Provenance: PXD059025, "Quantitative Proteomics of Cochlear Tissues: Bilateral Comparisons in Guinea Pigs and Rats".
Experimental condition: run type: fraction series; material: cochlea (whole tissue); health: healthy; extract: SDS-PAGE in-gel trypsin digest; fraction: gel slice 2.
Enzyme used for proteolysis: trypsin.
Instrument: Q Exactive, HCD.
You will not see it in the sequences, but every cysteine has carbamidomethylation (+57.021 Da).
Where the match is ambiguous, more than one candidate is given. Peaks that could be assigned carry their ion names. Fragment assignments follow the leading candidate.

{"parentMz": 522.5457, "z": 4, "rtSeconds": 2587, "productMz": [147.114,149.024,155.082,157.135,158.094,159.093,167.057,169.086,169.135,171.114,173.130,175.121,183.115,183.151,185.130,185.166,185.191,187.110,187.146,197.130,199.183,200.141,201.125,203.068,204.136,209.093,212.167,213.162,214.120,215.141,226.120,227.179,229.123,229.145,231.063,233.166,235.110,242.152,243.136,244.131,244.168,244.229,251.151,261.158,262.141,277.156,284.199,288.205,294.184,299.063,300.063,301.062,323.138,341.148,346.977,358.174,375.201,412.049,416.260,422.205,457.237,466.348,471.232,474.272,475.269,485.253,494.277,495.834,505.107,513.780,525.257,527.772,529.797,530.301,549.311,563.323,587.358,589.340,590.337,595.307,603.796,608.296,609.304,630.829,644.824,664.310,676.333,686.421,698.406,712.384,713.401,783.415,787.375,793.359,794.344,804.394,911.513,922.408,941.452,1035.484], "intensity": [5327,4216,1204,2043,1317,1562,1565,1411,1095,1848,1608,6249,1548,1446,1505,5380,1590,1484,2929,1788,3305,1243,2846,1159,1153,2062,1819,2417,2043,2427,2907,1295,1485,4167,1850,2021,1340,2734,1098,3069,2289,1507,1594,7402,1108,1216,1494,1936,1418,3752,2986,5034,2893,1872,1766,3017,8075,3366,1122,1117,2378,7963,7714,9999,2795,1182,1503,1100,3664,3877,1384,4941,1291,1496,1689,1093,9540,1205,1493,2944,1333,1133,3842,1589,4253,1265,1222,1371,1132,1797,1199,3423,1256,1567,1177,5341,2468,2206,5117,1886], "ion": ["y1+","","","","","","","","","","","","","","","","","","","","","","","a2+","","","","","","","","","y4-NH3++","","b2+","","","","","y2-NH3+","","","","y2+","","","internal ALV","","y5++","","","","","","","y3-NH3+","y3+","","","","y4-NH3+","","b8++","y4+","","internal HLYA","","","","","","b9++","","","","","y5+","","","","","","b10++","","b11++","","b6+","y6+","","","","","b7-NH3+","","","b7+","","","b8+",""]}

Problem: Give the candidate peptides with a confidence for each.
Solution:
1. DDFKGLQHLYALVLVNNK | high, 99%

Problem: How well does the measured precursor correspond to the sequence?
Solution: The error is +15.6 ppm relative to the theoretical m/z of 522.5376.

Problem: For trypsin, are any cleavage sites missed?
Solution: 1 in total, after K4.

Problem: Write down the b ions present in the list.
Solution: b2, b6, b7, b8, b9, b10 and b11.